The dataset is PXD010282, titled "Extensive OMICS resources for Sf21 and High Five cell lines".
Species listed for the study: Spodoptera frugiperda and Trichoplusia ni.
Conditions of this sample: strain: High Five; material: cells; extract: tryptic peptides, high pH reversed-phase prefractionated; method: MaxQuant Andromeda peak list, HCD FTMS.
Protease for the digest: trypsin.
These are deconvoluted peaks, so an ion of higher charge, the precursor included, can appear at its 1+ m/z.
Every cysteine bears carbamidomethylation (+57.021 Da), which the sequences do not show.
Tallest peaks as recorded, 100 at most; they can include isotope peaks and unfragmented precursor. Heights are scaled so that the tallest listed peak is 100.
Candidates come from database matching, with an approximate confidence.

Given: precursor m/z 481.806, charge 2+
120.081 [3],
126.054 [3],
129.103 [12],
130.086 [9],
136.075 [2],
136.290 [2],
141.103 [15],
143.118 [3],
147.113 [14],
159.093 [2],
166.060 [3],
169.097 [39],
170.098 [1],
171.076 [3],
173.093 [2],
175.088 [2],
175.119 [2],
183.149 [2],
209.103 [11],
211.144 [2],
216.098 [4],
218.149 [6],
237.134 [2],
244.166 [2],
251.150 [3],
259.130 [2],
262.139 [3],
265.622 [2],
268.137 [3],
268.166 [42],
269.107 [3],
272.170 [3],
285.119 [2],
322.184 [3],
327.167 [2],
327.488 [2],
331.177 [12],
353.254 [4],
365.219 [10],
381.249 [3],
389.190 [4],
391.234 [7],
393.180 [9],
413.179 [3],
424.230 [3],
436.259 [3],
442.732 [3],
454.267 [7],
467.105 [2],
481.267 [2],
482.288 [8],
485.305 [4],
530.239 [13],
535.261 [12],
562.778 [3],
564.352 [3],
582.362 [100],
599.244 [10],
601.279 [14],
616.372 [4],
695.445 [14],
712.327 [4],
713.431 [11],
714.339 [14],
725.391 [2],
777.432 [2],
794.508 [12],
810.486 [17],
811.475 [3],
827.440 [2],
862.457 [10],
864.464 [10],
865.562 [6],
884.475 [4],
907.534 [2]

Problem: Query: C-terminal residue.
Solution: The residue is lysine (K).

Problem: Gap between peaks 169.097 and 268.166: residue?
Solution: That is a gap of 99.069, so it matches valine (V) (residue mass 99.068).

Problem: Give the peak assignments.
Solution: {"129.103": "y1-H2O", "130.086": "y1-NH3", "141.103": "a2", "147.113": "y1", "169.097": "b2", "183.149": "internal IP-CO", "211.144": "internal IP", "218.149": "y2", "268.166": "b3", "353.254": "a4", "365.219": "internal PPAV", "381.249": "b4", "485.305": "y5", "582.362": "y6", "695.445": "y7", "794.508": "y8", "865.562": "y9"}

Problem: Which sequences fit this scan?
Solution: PAVIPPAVAK (confidence 0.99)

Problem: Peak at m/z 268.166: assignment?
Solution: For m/z 268.166, the assignment is b3: the first 3 residues (PAV), charge 1+.

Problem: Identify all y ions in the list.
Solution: y1, y2, y5, y6, y7, y8 and y9.

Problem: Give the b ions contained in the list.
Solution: b2, b3 and b4.